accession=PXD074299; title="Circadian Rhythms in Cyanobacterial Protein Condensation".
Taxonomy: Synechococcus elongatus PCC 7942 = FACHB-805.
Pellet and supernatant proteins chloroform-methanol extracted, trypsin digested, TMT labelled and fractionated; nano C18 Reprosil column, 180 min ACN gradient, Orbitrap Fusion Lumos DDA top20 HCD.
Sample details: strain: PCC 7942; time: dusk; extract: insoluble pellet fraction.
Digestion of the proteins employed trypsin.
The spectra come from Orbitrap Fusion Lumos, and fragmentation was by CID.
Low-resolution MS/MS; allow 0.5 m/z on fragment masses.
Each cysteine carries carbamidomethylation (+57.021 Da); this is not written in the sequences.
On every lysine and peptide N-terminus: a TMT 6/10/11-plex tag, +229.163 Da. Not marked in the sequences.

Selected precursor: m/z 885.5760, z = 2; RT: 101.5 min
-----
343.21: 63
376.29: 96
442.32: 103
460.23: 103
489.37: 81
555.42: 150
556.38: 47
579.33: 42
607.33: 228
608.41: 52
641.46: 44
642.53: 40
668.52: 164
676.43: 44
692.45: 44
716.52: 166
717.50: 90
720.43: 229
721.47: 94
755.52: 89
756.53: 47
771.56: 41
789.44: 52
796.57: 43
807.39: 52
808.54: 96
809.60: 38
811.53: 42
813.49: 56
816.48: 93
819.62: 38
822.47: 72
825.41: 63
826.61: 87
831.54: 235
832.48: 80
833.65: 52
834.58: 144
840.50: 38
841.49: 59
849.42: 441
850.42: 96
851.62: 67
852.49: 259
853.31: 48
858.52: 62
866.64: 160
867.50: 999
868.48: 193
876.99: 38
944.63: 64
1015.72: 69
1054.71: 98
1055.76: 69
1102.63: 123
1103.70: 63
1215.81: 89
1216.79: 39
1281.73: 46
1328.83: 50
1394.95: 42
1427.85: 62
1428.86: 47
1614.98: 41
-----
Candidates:
1. IVLLSAIDNLIK: 99%
Mass error: -3.2 ppm; Bonds covered: 10 of 11; Protein match: N-acetyl-gamma-glutamyl-phosphate reductase (argC, Q31NA6); Protein positions: 312-323; Neutral mass: 1769.137 Da; Residues the ladder does not order: N9-L10
Annotation: 343.21 b1, 376.29 y1, 442.32 b2, 489.37 y2, 555.42 b3, 556.38 b3+i, 668.52 b4, 716.52 y4, 717.50 y4+i, 755.52 b5, 756.53 b5+i, 808.54 b6-H2O, 813.49 y5-H2O, 826.61 b6, 831.54 y5, 832.48 y5+i, 944.63 y6, 1015.72 y7, 1054.71 b8, 1055.76 b8+i, 1102.63 y8, 1103.70 y8+i, 1215.81 y9, 1216.79 y9+i, 1281.73 b10, 1328.83 y10, 1394.95 b11, 1427.85 y11, 1428.86 y11+i